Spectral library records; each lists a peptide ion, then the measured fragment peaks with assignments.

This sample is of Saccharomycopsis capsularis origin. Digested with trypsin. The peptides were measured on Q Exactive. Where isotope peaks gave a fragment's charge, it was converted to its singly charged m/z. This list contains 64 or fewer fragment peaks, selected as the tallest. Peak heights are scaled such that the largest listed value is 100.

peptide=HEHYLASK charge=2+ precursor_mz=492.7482
110.071 : 100 "imm. H"
120.080 : 4
129.065 : 3
129.102 : 46 "y1-H2O+"
130.086 : 27 "y1-NH3+"
136.075 : 20 "imm. Y"
138.066 : 5
142.085 : 2
147.112 : 28 "y1+"
156.077 : 3
157.060 : 6
166.061 : 3
173.092 : 2
174.086 : 7
175.118 : 8
176.081 : 4
187.107 : 14
189.086 : 2
194.092 : 5
197.103 : 3
199.107 : 3
202.082 : 4
216.134 : 11 "y2-H2O+"
221.102 : 8
225.098 : 8
234.144 : 30 "y2+"
239.113 : 18 "a2+"
244.129 : 2
249.097 : 23 "b2-H2O+"
255.144 : 4
267.108 : 39 "b2+"
273.134 : 8 "int HY-CO"
277.092 : 4
277.154 : 3 "int YL"
287.170 : 3 "y3-H2O+"
301.129 : 20 "int HY"
305.181 : 15 "y3+"
368.146 : 7
386.156 : 26 "b3-H2O+"
396.202 : 13
404.166 : 8 "b3+"
412.160 : 4 "int EHY-H2O"
414.211 : 6 "int HYL"
418.264 : 8 "y4+"
430.171 : 13 "int EHY"
458.163 : 15
475.228 : 6
483.745 : 2 "precursor-H2O++"
485.250 : 8 "int HYLA"
539.234 : 6 "a4+"
543.249 : 3
567.228 : 25 "b4+"
581.325 : 9 "y5+"
595.304 : 3
614.293 : 5
652.310 : 2
652.318 : 10 "a5+"
680.314 : 14 "b5+"
696.349 : 4
718.385 : 15 "y6+"
751.347 : 13 "b6+"
760.386 : 6
783.386 : 7
847.426 : 7 "y7+"
Reliability: confident, 99%

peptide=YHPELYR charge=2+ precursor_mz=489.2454
110.071 : 43 "imm. H"
112.086 : 1 "imm. R-NH3"
115.087 : 2
116.070 : 3
119.049 : 1
120.080 : 5
129.102 : 15
130.086 : 2
133.042 : 3
135.038 : 3
136.075 : 32 "imm. Y"
138.065 : 1
141.065 : 1
143.117 : 2
147.112 : 2
157.132 : 1
158.092 : 6 "y1-NH3+"
166.060 : 27
169.059 : 1
169.133 : 2
171.075 : 2
175.118 : 26 "y1+"
183.148 : 3
186.087 : 2
187.107 : 2
199.107 : 8 "int PE-CO"
204.135 : 2
211.143 : 2
227.102 : 18 "int PE"
228.112 : 22
229.092 : 2
235.118 : 2 "int HP"
240.112 : 2
249.159 : 15 "int LY-CO"
256.108 : 2
273.133 : 28 "a2+"
277.151 : 3 "int LY"
284.102 : 35
301.128 : 68 "b2+"
321.155 : 4 "y2-NH3+"
338.179 : 1 "y2+"
340.186 : 9 "int PEL"
398.708 : 2 "y6-H2O++"
399.207 : 2
407.711 : 1 "y6++"
408.211 : 2
434.237 : 2 "y3-NH3+"
451.263 : 10 "y3+"
475.239 : 8
503.245 : 1 "int PELY"
531.329 : 1
534.267 : 3
536.279 : 2
580.304 : 4 "y4+"
604.280 : 7
627.380 : 1
628.380 : 8
659.346 : 2 "y5-H2O+"
660.331 : 6 "y5-NH3+"
677.357 : 100 "y5+"
701.332 : 28
748.357 : 6
790.406 : 3
814.424 : 1
Reliability: confident, 99%

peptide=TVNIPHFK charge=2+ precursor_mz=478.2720
101.071 : 7
110.071 : 11 "imm. H"
120.080 : 8 "imm. F"
128.106 : 5
129.101 : 11 "y1-H2O+"
130.085 : 6 "y1-NH3+"
136.075 : 17
141.102 : 2
143.117 : 1
147.112 : 8 "y1+"
155.117 : 3
157.133 : 3
158.093 : 2
159.091 : 2
162.545 : 1
166.060 : 6
169.096 : 2
171.148 : 3
173.127 : 100 "a2+"
175.118 : 4
183.112 : 2 "b2-H2O+"
185.127 : 3
186.123 : 3 "int VN-CO"
200.137 : 7 "int NI-CO"
201.122 : 16 "b2+"
207.123 : 4 "int PH-CO"
214.117 : 13 "int VN"
219.146 : 2
228.133 : 2 "int NI"
235.118 : 33 "int PH"
250.117 : 2
260.196 : 2
265.153 : 3
268.163 : 3
285.133 : 3 "int HF"
294.179 : 4 "y2+"
315.164 : 6 "b3+"
382.184 : 4 "int PHF"
400.197 : 1
402.717 : 1
431.239 : 4 "y3+"
501.330 : 1
528.289 : 33 "y4+"
550.293 : 4
641.369 : 2 "y5+"
679.333 : 4
738.387 : 2 "y6-NH3+"
755.413 : 11 "y6+"
769.401 : 2
814.875 : 1
Reliability: confident, 99%